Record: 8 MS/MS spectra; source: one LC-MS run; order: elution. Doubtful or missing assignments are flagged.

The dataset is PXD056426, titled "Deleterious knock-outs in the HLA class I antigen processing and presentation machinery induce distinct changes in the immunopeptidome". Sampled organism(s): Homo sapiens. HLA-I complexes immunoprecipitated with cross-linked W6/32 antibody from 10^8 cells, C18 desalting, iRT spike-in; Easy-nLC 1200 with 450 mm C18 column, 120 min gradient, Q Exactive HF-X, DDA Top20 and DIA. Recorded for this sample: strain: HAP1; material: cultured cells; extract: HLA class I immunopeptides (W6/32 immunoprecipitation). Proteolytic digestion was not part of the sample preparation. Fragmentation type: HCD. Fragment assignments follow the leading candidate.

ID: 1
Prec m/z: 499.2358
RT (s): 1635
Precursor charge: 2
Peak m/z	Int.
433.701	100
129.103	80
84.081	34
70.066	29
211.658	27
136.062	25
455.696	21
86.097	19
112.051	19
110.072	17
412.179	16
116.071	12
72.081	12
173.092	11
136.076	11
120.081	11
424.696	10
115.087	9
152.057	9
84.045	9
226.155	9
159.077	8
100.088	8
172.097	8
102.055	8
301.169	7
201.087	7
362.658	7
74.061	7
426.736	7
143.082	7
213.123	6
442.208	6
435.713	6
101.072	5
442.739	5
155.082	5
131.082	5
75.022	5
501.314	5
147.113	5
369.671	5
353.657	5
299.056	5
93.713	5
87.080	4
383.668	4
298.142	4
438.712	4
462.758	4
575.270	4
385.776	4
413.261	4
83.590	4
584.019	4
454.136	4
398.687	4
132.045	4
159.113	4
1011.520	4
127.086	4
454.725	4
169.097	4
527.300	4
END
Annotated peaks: nothing assigned
Top candidate: unidentified

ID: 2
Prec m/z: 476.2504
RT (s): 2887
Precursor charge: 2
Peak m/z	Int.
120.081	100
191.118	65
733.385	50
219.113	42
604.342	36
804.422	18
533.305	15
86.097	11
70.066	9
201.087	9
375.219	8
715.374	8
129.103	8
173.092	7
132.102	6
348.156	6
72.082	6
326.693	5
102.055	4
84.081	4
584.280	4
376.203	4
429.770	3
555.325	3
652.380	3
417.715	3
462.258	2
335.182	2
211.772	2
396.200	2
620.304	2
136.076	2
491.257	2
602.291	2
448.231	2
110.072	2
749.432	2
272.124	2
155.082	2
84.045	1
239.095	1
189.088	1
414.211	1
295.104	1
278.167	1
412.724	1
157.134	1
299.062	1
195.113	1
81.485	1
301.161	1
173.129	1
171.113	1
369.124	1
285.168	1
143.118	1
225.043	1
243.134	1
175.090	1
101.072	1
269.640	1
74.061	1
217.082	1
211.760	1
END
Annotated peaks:
132.102: y1 +L
533.305: y5
604.342: y6 +A
733.385: y7 +E
804.422: y8 +A
219.113: b2 +FA
348.156: b3 +E
715.374: y7-H2O
191.118: a2
173.092: internal AE-CO
189.088: internal ST
201.087: internal AE
272.124: internal AEA
285.168: internal AGR
301.161: internal GRS
414.211: internal EAGR
74.061: immonium T
84.045: immonium E-H2O
86.097: immonium L/I
102.055: immonium E
120.081: immonium F
Top candidate: FAEAGRSTL
Est. probability: 95%
Lower-ranked matches: n/a
Cleavages seen: 5 of 8; Protein match: ATP-dependent DNA helicase PIF1 (PIF1, Q9H611); Location: 80-88; Order not shown by the fragments: G5-T8

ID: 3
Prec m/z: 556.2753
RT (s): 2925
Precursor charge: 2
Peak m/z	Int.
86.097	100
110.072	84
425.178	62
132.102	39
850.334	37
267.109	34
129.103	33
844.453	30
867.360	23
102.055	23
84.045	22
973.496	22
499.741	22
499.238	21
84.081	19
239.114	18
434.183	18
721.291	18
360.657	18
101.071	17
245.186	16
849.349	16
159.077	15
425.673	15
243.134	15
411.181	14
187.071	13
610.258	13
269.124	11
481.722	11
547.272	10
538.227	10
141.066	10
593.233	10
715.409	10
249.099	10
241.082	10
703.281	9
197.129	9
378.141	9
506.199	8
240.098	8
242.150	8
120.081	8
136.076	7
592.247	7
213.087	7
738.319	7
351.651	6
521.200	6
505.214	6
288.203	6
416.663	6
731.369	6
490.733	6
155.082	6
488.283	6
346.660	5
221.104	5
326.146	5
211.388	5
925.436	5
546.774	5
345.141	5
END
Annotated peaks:
132.102: y1 +L
245.186: y2 +L
610.258: b5
738.319: b6 +Q
867.360: b7 +E
434.183: b7^2+
240.098: b2-H2O
241.082: b2-NH3
505.214: b4-H2O
506.199: b4-NH3
592.247: b5-H2O
593.233: b5-NH3
721.291: b6-NH3
360.657: b6-H2O^2+
849.349: b7-H2O
850.334: b7-NH3
425.178: b7-H2O^2+
425.673: b7-NH3^2+
481.722: b8-H2O^2+
101.071: a1
547.272: parent-H2O^2+
243.134: internal EL
345.141: internal SQE
84.045: immonium E-H2O
86.097: immonium L/I
102.055: immonium E
110.072: immonium H
Top candidate: QEQHSQELL
Est. probability: 90%
Lower-ranked matches: n/a
Cleavages seen: 4 of 8; Protein match: FAST kinase domain-containing protein 4 (TBRG4, Q969Z0); Location: 196-204; Order not shown by the fragments: Q1-S5
Probable second peptide in the scan: HEENLAERL (2+), giving b2 267.109, y2 288.203, y4 488.283, y6 715.409, y7 844.453, y8 973.496

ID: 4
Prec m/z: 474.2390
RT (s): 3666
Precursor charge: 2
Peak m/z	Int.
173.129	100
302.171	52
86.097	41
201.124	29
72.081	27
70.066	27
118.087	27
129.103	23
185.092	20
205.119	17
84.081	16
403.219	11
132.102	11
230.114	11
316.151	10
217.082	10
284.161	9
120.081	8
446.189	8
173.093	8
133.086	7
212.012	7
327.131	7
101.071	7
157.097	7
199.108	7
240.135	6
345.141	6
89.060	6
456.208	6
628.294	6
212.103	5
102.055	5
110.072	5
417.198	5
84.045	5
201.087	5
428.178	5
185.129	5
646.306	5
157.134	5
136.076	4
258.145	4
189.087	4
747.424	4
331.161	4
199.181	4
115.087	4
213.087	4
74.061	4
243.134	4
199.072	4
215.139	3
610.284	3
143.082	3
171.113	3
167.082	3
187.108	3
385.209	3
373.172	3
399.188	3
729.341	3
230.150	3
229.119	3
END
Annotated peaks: nothing assigned
Top candidate: no reliable match

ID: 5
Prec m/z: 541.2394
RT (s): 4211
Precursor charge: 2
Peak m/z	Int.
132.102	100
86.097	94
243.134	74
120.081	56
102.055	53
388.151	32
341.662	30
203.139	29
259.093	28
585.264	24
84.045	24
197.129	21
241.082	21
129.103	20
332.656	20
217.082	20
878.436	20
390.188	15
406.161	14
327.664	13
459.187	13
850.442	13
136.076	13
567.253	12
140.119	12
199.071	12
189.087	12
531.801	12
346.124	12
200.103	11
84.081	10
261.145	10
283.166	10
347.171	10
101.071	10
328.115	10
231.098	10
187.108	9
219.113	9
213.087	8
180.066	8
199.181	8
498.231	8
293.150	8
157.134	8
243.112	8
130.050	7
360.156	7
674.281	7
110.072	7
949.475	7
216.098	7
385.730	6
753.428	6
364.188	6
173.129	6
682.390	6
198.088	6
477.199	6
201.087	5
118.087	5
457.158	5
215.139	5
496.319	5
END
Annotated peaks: nothing assigned
Top candidate: no reliable match

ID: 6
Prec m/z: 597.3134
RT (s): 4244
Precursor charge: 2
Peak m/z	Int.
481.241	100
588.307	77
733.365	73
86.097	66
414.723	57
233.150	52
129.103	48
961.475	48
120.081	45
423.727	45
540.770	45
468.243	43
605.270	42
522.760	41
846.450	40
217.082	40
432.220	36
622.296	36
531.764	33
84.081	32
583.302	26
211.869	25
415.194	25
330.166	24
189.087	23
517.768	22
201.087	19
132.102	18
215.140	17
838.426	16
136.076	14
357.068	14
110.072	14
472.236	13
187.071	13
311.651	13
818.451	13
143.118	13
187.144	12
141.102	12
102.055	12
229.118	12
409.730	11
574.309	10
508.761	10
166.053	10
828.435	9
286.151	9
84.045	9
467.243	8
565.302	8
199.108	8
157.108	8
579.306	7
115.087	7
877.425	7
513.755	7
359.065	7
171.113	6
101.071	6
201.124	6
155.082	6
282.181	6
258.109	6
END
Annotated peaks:
233.150: y2 +LT
286.151: b2 +RE
605.270: b5 +GFD
733.365: b6 +K
846.450: b7 +I
423.727: b7^2+
961.475: b8 +D
481.241: b8^2+
102.055: y1-H2O
215.140: y2-H2O
330.166: y3-H2O
472.236: b4-H2O
828.435: b7-H2O
414.723: b7-H2O^2+
818.451: a7
588.307: parent-H2O^2+
187.071: internal EG
201.124: internal ID-CO
229.118: internal ID
84.045: immonium E-H2O
84.081: immonium K-NH3
86.097: immonium L/I
120.081: immonium F
Top candidate: REGFDKIDLT
Est. probability: 90%
Lower-ranked matches: n/a
Cleavages seen: 5 of 9; Protein match: Nucleoside diphosphate-linked moiety X motif 6 (NUDT6, P53370); Location: 276-285; Order not shown by the fragments: R1-E2, G3-D5, L9-T10

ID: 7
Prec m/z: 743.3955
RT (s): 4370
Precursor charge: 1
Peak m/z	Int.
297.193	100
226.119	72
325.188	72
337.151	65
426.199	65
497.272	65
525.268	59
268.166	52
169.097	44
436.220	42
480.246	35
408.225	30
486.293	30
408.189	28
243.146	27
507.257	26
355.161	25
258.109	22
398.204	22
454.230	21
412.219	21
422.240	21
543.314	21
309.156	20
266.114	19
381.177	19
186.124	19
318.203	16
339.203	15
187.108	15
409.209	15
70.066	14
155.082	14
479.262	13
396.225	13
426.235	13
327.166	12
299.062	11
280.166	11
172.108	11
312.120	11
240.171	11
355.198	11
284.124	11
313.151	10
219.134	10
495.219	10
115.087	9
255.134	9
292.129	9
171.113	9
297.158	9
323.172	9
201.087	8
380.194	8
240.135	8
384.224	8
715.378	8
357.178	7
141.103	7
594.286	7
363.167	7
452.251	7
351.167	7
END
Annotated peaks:
219.134: y2 +LS
318.203: y3 +V
486.293: y5 +PA
543.314: y6 +G
201.087: b2 +EA
258.109: b3 +G
355.161: b4 +P
426.199: b5 +A
525.268: b6 +V
337.151: b4-H2O
408.189: b5-H2O
507.257: b6-H2O
327.166: a4
398.204: a5
497.272: a6
226.119: internal AGP
268.166: internal PAV
297.158: internal AGPA
325.188: internal GPAV
70.066: immonium P
Top candidate: EAGPAVLS
Est. probability: 45%
Lower-ranked matches: AEGPAVSL (45%)
Another sequence also explains some of the peaks.

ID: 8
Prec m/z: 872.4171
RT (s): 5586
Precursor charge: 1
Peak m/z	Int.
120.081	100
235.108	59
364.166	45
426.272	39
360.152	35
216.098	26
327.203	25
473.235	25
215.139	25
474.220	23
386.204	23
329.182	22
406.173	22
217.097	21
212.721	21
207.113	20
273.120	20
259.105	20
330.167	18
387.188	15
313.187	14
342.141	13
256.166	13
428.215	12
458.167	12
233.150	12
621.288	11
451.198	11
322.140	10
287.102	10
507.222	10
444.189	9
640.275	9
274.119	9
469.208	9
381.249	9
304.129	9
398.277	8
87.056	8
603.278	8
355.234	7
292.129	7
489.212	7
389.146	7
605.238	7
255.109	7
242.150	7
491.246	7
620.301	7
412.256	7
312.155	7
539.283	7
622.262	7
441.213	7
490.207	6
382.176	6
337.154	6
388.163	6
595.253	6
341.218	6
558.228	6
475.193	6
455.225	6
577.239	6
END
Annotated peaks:
233.150: y2 +TL
491.246: y5 +SGN
235.108: b2 +FS
382.176: b3 +F
469.208: b4 +S
640.275: b6 +GN
215.139: y2-H2O
329.182: y3-H2O
386.204: y4-H2O
387.188: y4-NH3
473.235: y5-H2O
474.220: y5-NH3
620.301: y6-H2O
621.288: y6-NH3
451.198: b4-H2O
622.262: b6-H2O
207.113: a2
441.213: a4
255.109: internal GNT-H2O
259.105: internal SGN
273.120: internal GNT
274.119: internal FSG-H2O
292.129: internal FSG
304.129: internal SFS-H2O
322.140: internal SFS
360.152: internal SGNT
406.173: internal FSGN
87.056: immonium N
120.081: immonium F
Top candidate: FSFSGNTL
Est. probability: 90%
Lower-ranked matches: n/a
Cleavages seen: 4 of 7; Protein match: Neutral alpha-glucosidase AB (GANAB, Q14697); Location: 865-872; Order not shown by the fragments: F1-S2, G5-N6, T7-L8